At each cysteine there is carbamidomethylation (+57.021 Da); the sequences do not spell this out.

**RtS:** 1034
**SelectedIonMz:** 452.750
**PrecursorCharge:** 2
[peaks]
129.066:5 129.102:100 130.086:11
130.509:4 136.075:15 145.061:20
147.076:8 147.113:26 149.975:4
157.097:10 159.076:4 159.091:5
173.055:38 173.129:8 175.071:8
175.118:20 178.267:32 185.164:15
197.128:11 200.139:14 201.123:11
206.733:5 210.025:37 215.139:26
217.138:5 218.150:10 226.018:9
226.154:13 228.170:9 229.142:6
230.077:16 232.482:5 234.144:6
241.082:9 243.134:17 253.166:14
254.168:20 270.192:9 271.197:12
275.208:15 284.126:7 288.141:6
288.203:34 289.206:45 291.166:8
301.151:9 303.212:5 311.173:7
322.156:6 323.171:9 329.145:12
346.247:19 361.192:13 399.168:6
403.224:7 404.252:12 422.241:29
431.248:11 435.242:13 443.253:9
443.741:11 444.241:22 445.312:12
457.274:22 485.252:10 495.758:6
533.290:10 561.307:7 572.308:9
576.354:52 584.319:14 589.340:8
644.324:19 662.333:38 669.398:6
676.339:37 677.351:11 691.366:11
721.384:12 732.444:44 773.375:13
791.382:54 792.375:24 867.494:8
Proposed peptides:
* (carb)-EGVMVAKK [0.90]
Chemical formula: C38H69N11O12S
Calculated mass: 903.4848 Da
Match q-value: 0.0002
Peak annotations:
| m/z | ion |
|---|---|
| 129.10 | y1-H2O+ |
| 130.09 | y1-NH3+ |
| 145.06 | a1+ |
| 147.11 | y1+ |
| 173.06 | b1+ |
| 230.08 | b2+ |
| 275.21 | y2+ |
| 301.15 | a3+ |
| 329.15 | b3+ |
| 346.25 | y3+ |
| 443.74 | p-H2O++ |
| 444.24 | p-NH3++ |
| 445.31 | y4+ |
| 576.35 | y5+ |
| 732.44 | y7+ |

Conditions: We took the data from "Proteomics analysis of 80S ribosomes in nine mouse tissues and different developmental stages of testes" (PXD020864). The sample was obtained from Mus musculus. 80S monosomes isolated; proteins extracted in urea buffer, trypsin digested, desalted on tC18 Sep-Pak; nanoLC (Easy-nLC 1200, PepMap C18 trap and 25 cm analytical column) coupled to Orbitrap Fusion Lumos. The sample: material: brain; time: adult; extract: 80S ribosome (monosome) proteins. Digest: trypsin. Spectra were acquired by HCD fragmentation; the instrument was Orbitrap Fusion Lumos.